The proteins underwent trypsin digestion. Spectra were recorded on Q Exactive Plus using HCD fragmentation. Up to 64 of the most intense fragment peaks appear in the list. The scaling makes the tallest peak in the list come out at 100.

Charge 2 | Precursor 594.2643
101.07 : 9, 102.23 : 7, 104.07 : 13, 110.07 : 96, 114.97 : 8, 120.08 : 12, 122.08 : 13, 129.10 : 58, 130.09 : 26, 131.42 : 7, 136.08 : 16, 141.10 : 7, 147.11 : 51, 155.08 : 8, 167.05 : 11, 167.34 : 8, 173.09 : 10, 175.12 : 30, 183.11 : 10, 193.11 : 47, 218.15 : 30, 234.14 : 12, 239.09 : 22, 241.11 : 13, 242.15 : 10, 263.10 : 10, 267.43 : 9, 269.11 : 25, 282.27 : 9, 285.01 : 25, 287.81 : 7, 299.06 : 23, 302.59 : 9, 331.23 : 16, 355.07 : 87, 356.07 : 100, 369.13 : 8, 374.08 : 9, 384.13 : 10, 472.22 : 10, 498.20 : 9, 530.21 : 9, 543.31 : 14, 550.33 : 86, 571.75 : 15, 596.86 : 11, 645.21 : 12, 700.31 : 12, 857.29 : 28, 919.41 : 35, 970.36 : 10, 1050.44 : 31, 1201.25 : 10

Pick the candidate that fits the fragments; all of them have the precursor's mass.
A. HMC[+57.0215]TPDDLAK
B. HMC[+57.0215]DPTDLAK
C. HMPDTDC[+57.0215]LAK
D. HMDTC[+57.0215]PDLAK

D, sequence HMDTC[+57.0215]PDLAK. Matched b and y ions: 8 for A, 8 for B, 8 for C and 11 for D.

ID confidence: 0.99
Identified fragments: y1 147.11; y2 218.15; y3 331.23; y5 543.31; y8 919.41; y9 1050.44; b2 269.11; b3 384.13; b5 645.21; b7 857.29; b8 970.36; y1-H2O 129.10; y1-NH3 130.09; a2 241.11; immonium H 110.07